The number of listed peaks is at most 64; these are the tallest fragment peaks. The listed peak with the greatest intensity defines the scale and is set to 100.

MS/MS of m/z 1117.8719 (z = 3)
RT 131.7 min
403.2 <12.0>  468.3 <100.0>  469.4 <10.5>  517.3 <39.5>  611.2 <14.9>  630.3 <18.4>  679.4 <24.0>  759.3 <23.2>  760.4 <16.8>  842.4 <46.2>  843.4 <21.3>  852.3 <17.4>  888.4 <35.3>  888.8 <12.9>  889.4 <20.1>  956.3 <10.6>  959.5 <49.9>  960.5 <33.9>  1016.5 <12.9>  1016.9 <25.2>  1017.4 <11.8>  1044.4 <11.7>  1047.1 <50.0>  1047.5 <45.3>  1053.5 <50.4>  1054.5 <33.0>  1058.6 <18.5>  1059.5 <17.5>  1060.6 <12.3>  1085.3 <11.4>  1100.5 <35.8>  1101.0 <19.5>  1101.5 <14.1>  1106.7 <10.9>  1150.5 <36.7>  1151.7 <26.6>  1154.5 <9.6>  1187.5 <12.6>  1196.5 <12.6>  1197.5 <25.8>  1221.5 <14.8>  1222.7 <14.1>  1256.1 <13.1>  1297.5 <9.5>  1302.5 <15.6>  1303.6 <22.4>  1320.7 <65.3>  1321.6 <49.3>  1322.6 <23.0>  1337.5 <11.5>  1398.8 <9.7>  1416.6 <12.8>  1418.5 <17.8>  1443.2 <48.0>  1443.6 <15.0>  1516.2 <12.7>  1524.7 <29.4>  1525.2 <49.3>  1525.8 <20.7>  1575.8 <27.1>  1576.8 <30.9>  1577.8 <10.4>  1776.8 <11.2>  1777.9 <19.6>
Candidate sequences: {"[TMTpro]-YPNYPNPAVNNDIC[Carbamidomethyl]LDEVAEELNVER": "very high"}
Formula: C139[13C]7H224N36[15N]2O50S
Calculated monoisotopic mass: 3350.6050 Da
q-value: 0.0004
Source protein: Transcription factor E2F8 (E2F8, A0AVK6)
Position in protein: 129-154
Residues whose order the peaks leave open: P2-N3, P5-N6, P7-A8, N10-I13, C14-L15, E25-R26
Fragment annotation: 403.2 = y3, 468.3 = b1, 469.4 = b1 isotope, 517.3 = y4, 630.3 = y5, 679.4 = b3, 759.3 = y6, 842.4 = b4, 843.4 = b4 isotope, 888.4 = y7, 888.8 = b13++, 959.5 = y8, 960.5 = y8 isotope, 1016.5 = y17++, 1053.5 = b6, 1054.5 = b6 isotope, 1058.6 = y9, 1150.5 = b7 or y20++, 1187.5 = y10, 1221.5 = b8, 1222.7 = b8 isotope, 1256.1 = y22++, 1297.5 = b20++, 1302.5 = y11, 1303.6 = b9-NH3, 1320.7 = b9, 1321.6 = b9 isotope, 1337.5 = y23++, 1418.5 = b22++, 1443.2 = y25++, 1525.2 = b24++, 1575.8 = y13, 1576.8 = y13 isotope, 1776.8 = b13

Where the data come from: The analysed material came from Homo sapiens. Experimental condition: strain: Ramos; material: cells; extract: streptavidin enrichment of probe-labelled proteins (protein-directed ABPP); method: TMT multiplex, MS3, Orbitrap; multiplexed conditions: DMSO or competitors FWG-1A, FWG-1B, FWG-2A, FWG-2B (50 µM, 3 h) followed by alkyne probes FWG-3A, FWG-3B, FWG-4A, FWG-4B (10 µM, 1 h); fraction: 05. Cleavage enzyme: trypsin. Precursor fragmentation: CID. Fragment masses are of low resolution, good to about 0.5 m/z.